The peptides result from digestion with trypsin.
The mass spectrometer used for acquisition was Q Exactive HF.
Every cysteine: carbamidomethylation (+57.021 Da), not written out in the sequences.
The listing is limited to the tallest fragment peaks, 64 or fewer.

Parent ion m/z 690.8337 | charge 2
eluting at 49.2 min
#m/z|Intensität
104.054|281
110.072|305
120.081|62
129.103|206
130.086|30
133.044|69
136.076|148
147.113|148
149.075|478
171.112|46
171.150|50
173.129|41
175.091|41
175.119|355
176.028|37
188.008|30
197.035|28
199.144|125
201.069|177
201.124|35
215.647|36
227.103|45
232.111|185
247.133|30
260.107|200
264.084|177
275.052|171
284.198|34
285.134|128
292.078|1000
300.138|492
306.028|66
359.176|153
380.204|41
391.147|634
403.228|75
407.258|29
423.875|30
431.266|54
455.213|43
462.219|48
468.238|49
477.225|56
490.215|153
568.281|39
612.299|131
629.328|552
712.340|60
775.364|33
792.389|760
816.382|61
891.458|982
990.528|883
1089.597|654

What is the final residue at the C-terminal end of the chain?
That is arginine (R).

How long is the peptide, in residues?
Its length is 11 residues.

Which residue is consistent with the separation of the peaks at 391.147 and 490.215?
Observed difference: 99.068. Matching residue: valine (V). Residue mass: 99.068.

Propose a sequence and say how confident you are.
#1 MCVVVYPEVER: near certain

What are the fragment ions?
104.054 → imm(M)
133.044 → imm(C(cam))
136.076 → imm(Y)
171.150 → internal-VV-CO
175.119 → y1
199.144 → internal-VV
227.103 → internal-PE
232.111 → internal-CV-CO
260.107 → internal-CV
264.084 → a2
292.078 → b2
359.176 → internal-CVV
391.147 → b3
403.228 → y3
455.213 → internal-PEVE
462.219 → a4
490.215 → b4
612.299 → y5-NH3
629.328 → y5
775.364 → y6-NH3
792.389 → y6
891.458 → y7
990.528 → y8
1089.597 → y9

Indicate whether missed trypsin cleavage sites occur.
No site was missed.